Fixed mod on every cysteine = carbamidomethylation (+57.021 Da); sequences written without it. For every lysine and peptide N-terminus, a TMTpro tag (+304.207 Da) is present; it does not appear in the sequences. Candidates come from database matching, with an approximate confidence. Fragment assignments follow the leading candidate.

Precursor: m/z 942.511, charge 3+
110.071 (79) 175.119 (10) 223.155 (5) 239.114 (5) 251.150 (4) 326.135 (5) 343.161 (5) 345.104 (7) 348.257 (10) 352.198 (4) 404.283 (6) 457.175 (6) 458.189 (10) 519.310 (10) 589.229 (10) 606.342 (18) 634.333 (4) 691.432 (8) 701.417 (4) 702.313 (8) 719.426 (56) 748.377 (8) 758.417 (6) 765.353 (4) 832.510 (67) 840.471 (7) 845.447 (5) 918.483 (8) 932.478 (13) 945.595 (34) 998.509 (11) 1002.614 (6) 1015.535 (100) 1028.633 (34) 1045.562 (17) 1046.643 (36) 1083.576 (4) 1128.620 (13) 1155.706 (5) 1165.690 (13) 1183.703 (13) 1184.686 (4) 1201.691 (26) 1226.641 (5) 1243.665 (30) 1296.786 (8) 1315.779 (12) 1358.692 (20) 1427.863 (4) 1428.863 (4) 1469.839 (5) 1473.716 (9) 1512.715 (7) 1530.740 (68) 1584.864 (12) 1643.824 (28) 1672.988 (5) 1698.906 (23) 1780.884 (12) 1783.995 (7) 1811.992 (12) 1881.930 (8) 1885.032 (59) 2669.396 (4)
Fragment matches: y1 +R at 175.119; y5 at 634.333; y6 +N at 748.377; y8 +GI at 918.483; y9 +P at 1015.535; y10 +L at 1128.620; b1 +V at 404.283; b2 +D at 519.310; b3 +S at 606.342; b4 +I at 719.426; b5 +L at 832.510; b6 +L at 945.595; b7 +T at 1046.643; b8 +H at 1183.703; b9 +I at 1296.786; y9-NH3 at 998.509; y14-NH3 at 1512.715; b4-H2O at 701.417; b7-H2O at 1028.633; b8-H2O at 1165.690; a4 at 691.432; a8 at 1155.706; internal HI-CO at 223.155; internal TH at 239.114; internal HI at 251.150; internal DNL at 343.161; internal DDN at 345.104; internal LTH at 352.198; internal DDNL at 458.189; imm. H at 110.071
Match: VDSILLTHIGDDNLPGINSMLQR [99%]
Modified residues: only the fixed ones
Calculated monoisotopic mass: 2824.5078 Da
Cleavages seen: 15 of 22
Protein: Microtubule-associated protein 1B (Map1b, P15205)
Protein positions: 304-326
Stretches of unproven order: G10-N13, G16-I17, S19-Q22

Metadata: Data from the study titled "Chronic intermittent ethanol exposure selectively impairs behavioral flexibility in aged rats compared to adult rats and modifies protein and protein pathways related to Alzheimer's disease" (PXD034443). Taxonomy: Rattus norvegicus. Sample details: material: hippocampus; time: aged (70 weeks old at start); tmt mix: ethanol gavage and water gavage rats; fraction: 7. Protease for the digest: trypsin. Which instrument? Q Exactive HF.